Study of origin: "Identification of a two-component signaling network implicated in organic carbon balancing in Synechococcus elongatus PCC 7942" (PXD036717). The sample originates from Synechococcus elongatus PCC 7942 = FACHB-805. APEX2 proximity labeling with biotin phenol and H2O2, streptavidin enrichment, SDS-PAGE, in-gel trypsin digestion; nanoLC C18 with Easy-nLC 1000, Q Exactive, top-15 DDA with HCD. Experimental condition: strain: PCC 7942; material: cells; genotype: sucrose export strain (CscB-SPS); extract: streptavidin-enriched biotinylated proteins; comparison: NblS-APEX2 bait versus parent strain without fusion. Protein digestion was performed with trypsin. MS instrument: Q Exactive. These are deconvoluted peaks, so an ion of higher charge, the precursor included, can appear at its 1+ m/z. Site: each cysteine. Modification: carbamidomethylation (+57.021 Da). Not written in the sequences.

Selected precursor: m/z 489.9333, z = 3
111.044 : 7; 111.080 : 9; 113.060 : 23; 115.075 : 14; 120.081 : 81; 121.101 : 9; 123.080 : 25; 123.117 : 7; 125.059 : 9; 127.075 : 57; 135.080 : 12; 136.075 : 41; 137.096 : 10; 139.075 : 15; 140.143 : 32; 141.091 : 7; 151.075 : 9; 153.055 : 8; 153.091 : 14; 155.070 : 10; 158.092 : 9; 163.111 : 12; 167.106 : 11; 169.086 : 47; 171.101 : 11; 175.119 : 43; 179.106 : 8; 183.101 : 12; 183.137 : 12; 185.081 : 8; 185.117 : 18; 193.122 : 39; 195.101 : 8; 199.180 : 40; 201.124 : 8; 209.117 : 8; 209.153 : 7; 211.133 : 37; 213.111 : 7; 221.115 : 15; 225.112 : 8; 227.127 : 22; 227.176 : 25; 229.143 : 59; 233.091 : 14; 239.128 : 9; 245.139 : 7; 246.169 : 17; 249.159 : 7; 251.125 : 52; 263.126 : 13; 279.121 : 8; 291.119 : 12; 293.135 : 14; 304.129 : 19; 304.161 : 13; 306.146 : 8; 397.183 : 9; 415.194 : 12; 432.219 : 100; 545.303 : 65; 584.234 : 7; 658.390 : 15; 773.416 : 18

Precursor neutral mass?
M = (m/z − 1.00728) × 3 = 1466.778 Da.

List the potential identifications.
ILYSAFDLIQER
ID confidence: confident

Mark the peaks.
175.119 y1, 304.161 y2, 432.219 y3, 545.303 y4, 658.390 y5, 773.416 y6, 227.176 b2, 158.092 y1-17, 415.194 y3-17, 199.180 a2, 306.146 SAF internal, 120.081 immonium F, 136.075 immonium Y